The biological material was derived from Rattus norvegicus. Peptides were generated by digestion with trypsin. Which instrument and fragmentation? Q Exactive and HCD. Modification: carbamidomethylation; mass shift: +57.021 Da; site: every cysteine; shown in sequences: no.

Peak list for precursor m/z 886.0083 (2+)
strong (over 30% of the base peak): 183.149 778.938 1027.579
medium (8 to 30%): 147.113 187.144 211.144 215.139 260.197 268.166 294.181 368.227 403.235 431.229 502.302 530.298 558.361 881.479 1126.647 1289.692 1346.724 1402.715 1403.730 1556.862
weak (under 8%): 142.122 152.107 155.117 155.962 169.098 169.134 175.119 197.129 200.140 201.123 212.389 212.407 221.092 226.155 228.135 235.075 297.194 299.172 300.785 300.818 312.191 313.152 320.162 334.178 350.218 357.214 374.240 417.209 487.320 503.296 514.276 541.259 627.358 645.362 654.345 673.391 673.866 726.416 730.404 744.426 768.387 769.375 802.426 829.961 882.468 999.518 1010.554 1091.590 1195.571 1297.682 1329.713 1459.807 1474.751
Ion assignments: y_1 +K at 147.113, y_2 +L at 260.197, y_3 +N at 374.240, y_4 +L at 487.320, y_5 +A at 558.361, y_6 +D at 673.391, y_7 +E at 802.426, y_9 +PK at 1027.579, y_10 +V at 1126.647, y_11 +Y at 1289.692, y_12 +G at 1346.724, y_12 2+ at 673.866, y_13 +I at 1459.807, y_13 2+ at 730.404, y_14 +P at 1556.862, y_14 2+ at 778.938, b_2 +LT at 215.139, b_3 +P at 312.191, b_6 +IGY at 645.362, b_7 +V at 744.426, y_3-NH3 at 357.214, y_9-NH3 at 1010.554, y_12-NH3 at 1329.713, b_2-H2O at 197.129, b_3-H2O at 294.181, b_6-H2O at 627.358, b_7-H2O at 726.416, a_2 at 187.144, internal-PI-CO at 183.149, internal-LN-CO at 200.140, internal-PI at 211.144, internal-GY at 221.092, internal-PK at 226.155, internal-LN at 228.135, internal-PIG at 268.166, internal-ALN at 299.172, internal-GYV at 320.162, internal-IGY at 334.178, internal-GYVP at 417.209, internal-PIGY at 431.229, internal-PIGYV at 530.298, internal-PKEDA at 541.259, internal-PKEDAL at 654.345
Peptide call: LTPIGYVPKEDALNLK [99%]
Modifications: none | Elemental formula: C82H135N19O24 | Theoretical neutral mass: 1769.9927 Da | Error: +5.3 ppm | Backbone bonds with an ion: 13 of 15 | Taxon: Rattus norvegicus | Precursor neutral mass: 1770.002 Da | Residues the ladder does not order: L1-T2, P8-K9